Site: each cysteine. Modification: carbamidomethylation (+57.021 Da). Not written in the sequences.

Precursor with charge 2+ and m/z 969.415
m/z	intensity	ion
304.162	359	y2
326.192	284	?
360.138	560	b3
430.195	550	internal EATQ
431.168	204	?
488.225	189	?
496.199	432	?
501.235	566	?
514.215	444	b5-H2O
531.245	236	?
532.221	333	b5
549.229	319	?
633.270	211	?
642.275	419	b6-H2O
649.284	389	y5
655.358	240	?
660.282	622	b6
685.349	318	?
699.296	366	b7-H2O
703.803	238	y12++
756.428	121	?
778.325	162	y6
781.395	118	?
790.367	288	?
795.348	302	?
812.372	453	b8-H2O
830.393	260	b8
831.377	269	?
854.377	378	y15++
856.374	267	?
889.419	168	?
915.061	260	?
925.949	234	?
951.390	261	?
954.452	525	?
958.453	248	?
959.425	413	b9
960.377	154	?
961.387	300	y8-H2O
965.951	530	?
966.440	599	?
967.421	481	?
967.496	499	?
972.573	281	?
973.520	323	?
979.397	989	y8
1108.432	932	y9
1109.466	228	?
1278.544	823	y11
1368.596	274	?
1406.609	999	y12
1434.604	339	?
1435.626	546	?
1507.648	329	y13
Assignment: ETEATQGIENSETDEER
Assignment confidence: almost certain, 99%
PTMs: none
Chemical formula: C75H120N22O38
Theoretical neutral mass: 1936.8134 Da
Matched intensity: 50%
Bond coverage: 10 of 16
Neutral mass: 1936.815 Da
Stretches of unproven order: E1-T2, G7-I8, N10-S11, T13-E15, E16-R17

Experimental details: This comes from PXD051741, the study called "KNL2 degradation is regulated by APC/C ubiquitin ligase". The material is from Arabidopsis thaliana. GS-tagged KNL2 was affinity-purified on IgG magnetic beads from PSB-D cell extracts, separated by SDS-PAGE, and the gel lanes were sliced and digested in-gel with trypsin. Peptides were run on a C18 nanoLC coupled to a maXis plus UHR-QTOF with DDA and CID. The sample: extract: IgG bead affinity purification, in-gel tryptic digest. For digestion, trypsin was used. The measurements were made on maXis.